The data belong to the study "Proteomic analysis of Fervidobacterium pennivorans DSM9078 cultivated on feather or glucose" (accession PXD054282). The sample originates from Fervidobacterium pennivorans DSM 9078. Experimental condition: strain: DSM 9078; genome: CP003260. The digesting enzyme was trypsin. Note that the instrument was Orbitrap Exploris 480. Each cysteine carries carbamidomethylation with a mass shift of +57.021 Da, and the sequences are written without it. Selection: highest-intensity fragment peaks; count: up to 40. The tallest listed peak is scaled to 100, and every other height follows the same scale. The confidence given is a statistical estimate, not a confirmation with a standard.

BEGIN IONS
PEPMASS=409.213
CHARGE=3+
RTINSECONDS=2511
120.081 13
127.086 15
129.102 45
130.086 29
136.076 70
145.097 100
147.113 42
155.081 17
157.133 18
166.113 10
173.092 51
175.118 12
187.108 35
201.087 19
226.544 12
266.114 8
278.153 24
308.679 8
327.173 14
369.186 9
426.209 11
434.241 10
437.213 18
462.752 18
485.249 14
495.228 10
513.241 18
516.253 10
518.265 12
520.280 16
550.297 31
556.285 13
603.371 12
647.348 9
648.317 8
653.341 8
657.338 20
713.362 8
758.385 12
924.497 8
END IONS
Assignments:
| m/z | ion |
|---|---|
| 147.113 | y1 +K |
| 278.153 | y2 +M |
| 520.280 | y4 +LE |
| 657.338 | y5 +H |
| 434.241 | y7(2+) +PL |
| 924.497 | y8 +G |
| 462.752 | y8(2+) |
| 173.092 | b2 +TA |
| 129.102 | y1-18 |
| 130.086 | y1-17 |
| 518.265 | y9-18(2+) |
| 155.081 | b2-18 |
| 145.097 | a2 |
| 201.087 | internal AE |
Putative peptide: TAEGPLHLEMK - high
Modified residues: none | Chemical formula: C53H88N14O17S | Theoretical neutral mass: 1224.6173 Da | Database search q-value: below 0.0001 | From protein: Chaperone protein DnaK (dnaK, H9UDN2) | Position in protein: 265-275 | Cleavage: one end was not made by the enzyme | Order not shown by the fragments: T1-A2, P5-L6, L8-E9